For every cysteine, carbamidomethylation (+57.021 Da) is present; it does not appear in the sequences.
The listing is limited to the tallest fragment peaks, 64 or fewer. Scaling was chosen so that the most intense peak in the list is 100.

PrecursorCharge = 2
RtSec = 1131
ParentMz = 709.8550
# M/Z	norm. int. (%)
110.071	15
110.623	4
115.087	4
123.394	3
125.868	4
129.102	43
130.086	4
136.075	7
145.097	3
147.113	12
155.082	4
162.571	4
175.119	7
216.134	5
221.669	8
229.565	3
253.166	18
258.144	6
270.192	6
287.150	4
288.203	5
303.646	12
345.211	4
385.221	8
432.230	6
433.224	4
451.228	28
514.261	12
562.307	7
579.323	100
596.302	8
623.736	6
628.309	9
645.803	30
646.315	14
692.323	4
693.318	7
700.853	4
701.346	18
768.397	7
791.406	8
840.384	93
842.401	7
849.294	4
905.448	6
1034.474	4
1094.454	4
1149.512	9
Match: LRDENPDFREK [99%]
Mods: none; Elemental formula: C60H95N19O21; Calculated mass: 1417.6950 Da; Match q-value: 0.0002; Precursor neutral mass: 1417.695 Da
Annotated peaks: 129.102 -> y(1)-H2O | 130.086 -> y(1)-NH3 | 147.113 -> y(1) | 253.166 -> b(2)-NH3 | 258.144 -> y(2)-H2O | 270.192 -> b(2) | 385.221 -> b(3) | 514.261 -> b(4) | 579.323 -> y(4) | 628.309 -> b(5) | 700.853 -> p-H2O 2+ | 701.346 -> p-NH3 2+ | 791.406 -> y(6) | 840.384 -> b(7) | 905.448 -> y(7) | 1034.474 -> y(8) | 1149.512 -> y(9)

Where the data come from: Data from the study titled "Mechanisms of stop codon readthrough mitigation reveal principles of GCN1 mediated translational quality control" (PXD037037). Species listed for the study: Caenorhabditis elegans and Homo sapiens. The proteins underwent trypsin digestion. Fragmentation was carried out by HCD, with Q Exactive HF as the instrument.